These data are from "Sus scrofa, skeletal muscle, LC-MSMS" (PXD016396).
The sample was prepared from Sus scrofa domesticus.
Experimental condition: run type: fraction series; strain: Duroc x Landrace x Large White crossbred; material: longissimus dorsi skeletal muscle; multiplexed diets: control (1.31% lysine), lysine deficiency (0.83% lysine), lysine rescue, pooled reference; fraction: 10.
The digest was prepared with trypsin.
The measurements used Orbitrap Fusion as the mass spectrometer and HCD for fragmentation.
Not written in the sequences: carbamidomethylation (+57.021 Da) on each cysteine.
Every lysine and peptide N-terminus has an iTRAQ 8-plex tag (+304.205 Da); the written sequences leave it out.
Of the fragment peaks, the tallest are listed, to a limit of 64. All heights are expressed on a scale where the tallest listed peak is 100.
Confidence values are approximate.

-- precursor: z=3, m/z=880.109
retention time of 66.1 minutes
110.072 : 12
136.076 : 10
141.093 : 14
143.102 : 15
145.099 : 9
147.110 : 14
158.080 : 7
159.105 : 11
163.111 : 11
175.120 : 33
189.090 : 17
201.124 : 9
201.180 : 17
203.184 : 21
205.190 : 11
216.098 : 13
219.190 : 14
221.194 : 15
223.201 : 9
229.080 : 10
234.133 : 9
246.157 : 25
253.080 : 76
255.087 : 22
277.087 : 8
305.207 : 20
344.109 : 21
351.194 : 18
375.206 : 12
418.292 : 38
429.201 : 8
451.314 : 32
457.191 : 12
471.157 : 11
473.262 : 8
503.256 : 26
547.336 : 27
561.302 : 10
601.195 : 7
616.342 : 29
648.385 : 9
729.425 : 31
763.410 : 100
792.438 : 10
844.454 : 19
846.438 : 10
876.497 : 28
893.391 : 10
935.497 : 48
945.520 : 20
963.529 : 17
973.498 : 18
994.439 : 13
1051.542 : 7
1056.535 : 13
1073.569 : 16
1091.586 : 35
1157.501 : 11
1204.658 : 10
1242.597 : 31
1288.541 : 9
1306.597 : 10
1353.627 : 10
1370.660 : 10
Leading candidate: LETDISQIQGEM(ox)EDIIQEAR (prob. 0.99)
Mods: oxidation on M12
Formula: C103[13C]7H184N29[15N]O42S
Calculated mass: 2637.3110 Da
Share of listed intensity explained: 49%
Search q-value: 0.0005
Annotation:
y1	175.120
int IS	201.124
int SQ	216.098
y2	246.157
int EM(ox)	277.087
y3	375.206
b1	418.292
y4	503.256
b2	547.336
y5	616.342
b3	648.385
y6	729.425
b4	763.410
y7	844.454
b5	876.497
b6-H2O	945.520
b6	963.529
y8	973.498
y9-CH4SO	1056.535
b7-H2O	1073.569
b7	1091.586
b8	1204.658
y11-CH4SO	1242.597
y11	1306.597
y12-CH4SO	1370.660